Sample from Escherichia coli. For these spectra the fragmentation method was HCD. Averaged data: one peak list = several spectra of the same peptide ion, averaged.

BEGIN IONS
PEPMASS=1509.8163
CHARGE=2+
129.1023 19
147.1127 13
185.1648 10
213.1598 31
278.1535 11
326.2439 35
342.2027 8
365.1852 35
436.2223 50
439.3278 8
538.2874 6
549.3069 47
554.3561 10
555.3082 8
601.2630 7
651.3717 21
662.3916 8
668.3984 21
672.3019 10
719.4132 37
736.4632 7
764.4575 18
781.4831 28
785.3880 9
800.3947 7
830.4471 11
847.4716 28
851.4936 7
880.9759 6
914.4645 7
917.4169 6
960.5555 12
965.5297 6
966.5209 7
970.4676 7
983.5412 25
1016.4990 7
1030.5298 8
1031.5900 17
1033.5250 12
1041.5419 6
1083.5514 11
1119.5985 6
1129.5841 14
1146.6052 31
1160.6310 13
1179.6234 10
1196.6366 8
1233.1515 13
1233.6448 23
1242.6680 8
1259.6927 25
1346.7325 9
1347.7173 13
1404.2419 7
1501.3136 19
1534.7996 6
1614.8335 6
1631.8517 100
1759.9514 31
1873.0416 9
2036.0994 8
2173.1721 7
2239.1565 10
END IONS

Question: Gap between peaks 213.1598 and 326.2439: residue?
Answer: The match is leucine or isoleucine (L/I): gap 113.0841, residue mass 113.0841.

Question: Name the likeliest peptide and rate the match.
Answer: VLLLDNLSDYIKPGMSVEAIQGIIASMK [0.99]

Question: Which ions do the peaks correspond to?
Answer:
129.10,y1-H2O
147.11,y1
185.16,a2
213.16,b2
278.15,y2
326.24,b3
342.20,internal-LLD
365.19,y3
436.22,y4
439.33,b4
549.31,y5
554.36,b5
601.26,internal-PGMSVE
651.37,b6-NH3
662.39,y6
668.40,b6
719.41,y7
764.46,b7-NH3
781.48,b7
830.45,y8-NH3
847.47,y8
851.49,b8-NH3
960.56,y9
965.53,b9-H2O
966.52,b9-NH3
983.54,b9
1031.59,y10
1129.58,b10-NH3
1146.61,b10
1160.63,y11
1233.15,y23^2
1233.64,y23^2 M+1
1242.67,b11-NH3
1259.69,b11
1346.73,y13
1347.72,y13 M+1
1501.31,precursor-NH3^2
1534.80,y15
1614.83,y16-NH3
1631.85,y16
1873.04,y18
2036.10,y19

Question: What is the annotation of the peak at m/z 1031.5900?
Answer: For m/z 1031.5900, the assignment is y10: the last 10 residues (AIQGIIASMK), charge 1+.

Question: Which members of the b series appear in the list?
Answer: b2, b3, b4, b5, b6, b7, b9, b10 and b11.

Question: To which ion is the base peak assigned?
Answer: m/z 1631.8517 represents y16, namely the last 16 residues (PGMSVEAIQGIIASMK), charge 1+.

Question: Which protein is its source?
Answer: Pole-localizer protein TmaR (tmaR, P0A8M6), residues 42 to 69.